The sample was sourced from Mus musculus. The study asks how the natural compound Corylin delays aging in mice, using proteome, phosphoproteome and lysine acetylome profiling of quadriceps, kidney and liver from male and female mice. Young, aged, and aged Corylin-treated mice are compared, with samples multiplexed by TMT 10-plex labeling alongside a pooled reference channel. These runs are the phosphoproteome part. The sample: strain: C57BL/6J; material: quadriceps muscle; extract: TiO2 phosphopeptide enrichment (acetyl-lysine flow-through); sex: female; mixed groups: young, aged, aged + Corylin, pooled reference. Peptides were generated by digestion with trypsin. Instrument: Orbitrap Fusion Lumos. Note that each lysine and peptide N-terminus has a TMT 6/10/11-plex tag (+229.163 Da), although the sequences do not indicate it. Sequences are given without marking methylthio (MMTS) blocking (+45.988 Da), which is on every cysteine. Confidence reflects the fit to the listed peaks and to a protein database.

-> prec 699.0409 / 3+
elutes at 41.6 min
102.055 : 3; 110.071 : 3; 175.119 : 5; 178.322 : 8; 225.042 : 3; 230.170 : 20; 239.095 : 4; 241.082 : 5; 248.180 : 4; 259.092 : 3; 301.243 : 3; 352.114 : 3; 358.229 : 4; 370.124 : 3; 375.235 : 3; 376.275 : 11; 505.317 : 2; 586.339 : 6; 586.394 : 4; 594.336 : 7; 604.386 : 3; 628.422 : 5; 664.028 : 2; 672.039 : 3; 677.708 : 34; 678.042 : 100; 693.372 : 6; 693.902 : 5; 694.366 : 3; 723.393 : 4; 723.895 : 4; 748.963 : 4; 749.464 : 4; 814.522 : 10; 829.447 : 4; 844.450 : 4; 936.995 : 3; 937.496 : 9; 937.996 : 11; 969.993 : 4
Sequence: QLDEKDAM(+15.99)VSQ(+0.98)LSR
Confidence in the match: doubtful
Other contenders: QLDEKDAM(+15.99)VSQLSR isolated at M+1 - doubtful
Either deamidation, or the instrument picked a heavier isotope.
Annotation for the leading candidate: Imm-E 102.06, y1 175.12, whole tag 230.17, b1 358.23, y3 375.24, b3 586.34, b6++ 594.34, p-CH4SO+++ 677.71, p-NH3+++ 693.37, b8-H2O++ 694.37, y8-CH4SO 844.45